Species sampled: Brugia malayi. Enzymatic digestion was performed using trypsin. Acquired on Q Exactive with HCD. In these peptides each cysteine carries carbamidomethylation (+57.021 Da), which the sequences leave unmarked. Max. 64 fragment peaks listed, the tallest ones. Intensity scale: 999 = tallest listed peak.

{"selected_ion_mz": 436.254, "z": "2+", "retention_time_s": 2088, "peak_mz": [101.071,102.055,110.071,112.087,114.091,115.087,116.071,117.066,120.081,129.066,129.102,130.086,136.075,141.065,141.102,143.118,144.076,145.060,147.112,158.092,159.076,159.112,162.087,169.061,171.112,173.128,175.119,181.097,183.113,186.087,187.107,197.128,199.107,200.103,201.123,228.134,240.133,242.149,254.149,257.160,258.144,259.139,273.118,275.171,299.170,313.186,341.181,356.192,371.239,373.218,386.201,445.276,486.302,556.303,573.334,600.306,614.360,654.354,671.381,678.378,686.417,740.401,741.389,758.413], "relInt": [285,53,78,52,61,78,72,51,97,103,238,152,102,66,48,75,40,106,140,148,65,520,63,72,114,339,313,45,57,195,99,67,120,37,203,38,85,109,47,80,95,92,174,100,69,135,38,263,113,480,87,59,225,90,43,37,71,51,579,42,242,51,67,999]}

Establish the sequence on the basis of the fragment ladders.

The 2+ precursor ion, m/z 436.254, has neutral mass 870.493 Da.

y series read C-terminus first; origin at water plus a proton (19.018):
y1 175.119: +156.101 = R
y3 373.218: +198.099 = tentatively P + T, order unknown
y4 486.302: +113.084 = L/I
y5 614.360: +128.058 = Q
y6 671.381: +57.021 = G
y7 758.413: +87.032 = S
Gap between the last y ion and the whole peptide (MH+): 113.09 = L/I

For the b series, read from the N-terminus and start from a proton (1.007):
b2 201.123: +200.116 = tentatively L/I + S, or T + V, order unknown
b3 258.144: +57.021 = G
b4 386.201: +128.057 = Q

What the steps support is LSGQL{198.099}R; they leave the rest open. I and L are not distinguished.

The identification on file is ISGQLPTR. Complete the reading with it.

Gap 198.099 -> PT (198.100)
Its calculated mass is 870.492 Da, and the precursor gives 870.493.

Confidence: 99%
Annotation: y7 758.413 | y6 671.381 | y3 373.218 | a2 173.128 | y1 175.119 | Q immonium 101.071 | y3-NH3 356.192 | y4 486.302 | b2 201.123 | int GQ 186.087 | int SGQ 273.118 | y1-NH3 158.092 | int PT 199.107 | int PT-CO 171.112 | int QL 242.149 | int SG 145.060 | b3 258.144 | y2-NH3 259.139 | b4 386.201 | b3-H2O 240.133 | y5 614.360 | y5-NH3++ 299.170 | y7-NH3 741.389 | b2-H2O 183.113 | R-NH3 immonium 112.087 | y6-NH3 654.354 | int SG-CO 117.066 | y7-H2O 740.401 | int PT-H2O 181.097